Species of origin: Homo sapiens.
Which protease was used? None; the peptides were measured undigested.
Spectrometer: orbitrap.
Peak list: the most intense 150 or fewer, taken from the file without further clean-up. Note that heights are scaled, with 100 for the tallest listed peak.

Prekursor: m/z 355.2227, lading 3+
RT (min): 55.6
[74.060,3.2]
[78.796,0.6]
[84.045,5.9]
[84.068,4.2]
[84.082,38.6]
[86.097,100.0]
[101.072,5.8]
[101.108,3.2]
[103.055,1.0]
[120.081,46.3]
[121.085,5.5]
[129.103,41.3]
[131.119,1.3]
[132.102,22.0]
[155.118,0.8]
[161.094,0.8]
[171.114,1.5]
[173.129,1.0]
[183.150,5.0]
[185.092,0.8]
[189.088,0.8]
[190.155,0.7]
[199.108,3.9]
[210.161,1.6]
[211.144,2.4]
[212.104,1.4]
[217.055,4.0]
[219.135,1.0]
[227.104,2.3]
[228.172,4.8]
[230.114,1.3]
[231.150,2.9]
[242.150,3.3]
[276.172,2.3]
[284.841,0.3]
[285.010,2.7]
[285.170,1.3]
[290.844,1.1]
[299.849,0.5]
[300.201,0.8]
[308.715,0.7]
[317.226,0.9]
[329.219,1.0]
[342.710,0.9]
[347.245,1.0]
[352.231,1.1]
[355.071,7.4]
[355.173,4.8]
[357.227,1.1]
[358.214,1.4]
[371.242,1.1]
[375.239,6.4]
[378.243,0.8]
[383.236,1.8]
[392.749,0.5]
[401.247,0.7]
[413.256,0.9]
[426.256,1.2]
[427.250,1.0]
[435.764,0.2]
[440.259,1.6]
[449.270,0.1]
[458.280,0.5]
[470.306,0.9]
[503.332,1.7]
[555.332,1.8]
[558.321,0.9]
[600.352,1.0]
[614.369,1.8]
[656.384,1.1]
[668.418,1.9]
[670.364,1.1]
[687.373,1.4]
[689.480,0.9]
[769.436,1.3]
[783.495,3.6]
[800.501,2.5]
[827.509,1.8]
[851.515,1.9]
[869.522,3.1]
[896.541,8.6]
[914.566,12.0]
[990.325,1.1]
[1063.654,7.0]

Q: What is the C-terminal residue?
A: Leucine or isoleucine, i.e. L/I.

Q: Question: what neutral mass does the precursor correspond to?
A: 1062.646 Da; that is (m/z − 1.00728) times 3.

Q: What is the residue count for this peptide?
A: Length: 9 residues.

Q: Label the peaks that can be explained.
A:
132.102 → y(1)
219.135 → y(2)
228.172 → b(2)
375.239 → b(3)
503.332 → b(4)
308.715 → b(5)^2
210.161 → b(2)-H2O
211.144 → b(2)-NH3
357.227 → b(3)-H2O
358.214 → b(3)-NH3
300.201 → b(5)-NH3^2
827.509 → b(7)-H2O
101.108 → a(1)
347.245 → a(3)
1063.654 → precursor
161.094 → TS-CO internal
189.088 → TS internal
212.104 → QT-H2O internal
230.114 → QT internal
242.150 → LQ internal
276.172 → FK internal
74.060 → T immonium
84.045 → Q-NH3 immonium
84.082 → K-NH3 immonium
86.097 → L/I immonium
101.072 → Q immonium
120.081 → F immonium
121.085 → F immonium 13C

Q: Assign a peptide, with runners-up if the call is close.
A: KVFKLQTSL (very high)

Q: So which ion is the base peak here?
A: At m/z 86.097: L/I immonium, corresponding to the immonium ion of leucine or isoleucine.

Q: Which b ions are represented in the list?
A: b2, b3, b4 and b5.

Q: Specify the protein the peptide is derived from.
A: DNA topoisomerase 2-alpha (TOP2A, P11388), residues 987 to 995.

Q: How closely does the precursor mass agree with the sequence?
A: From the calculated m/z, 355.2219, an error of +2.4 ppm follows.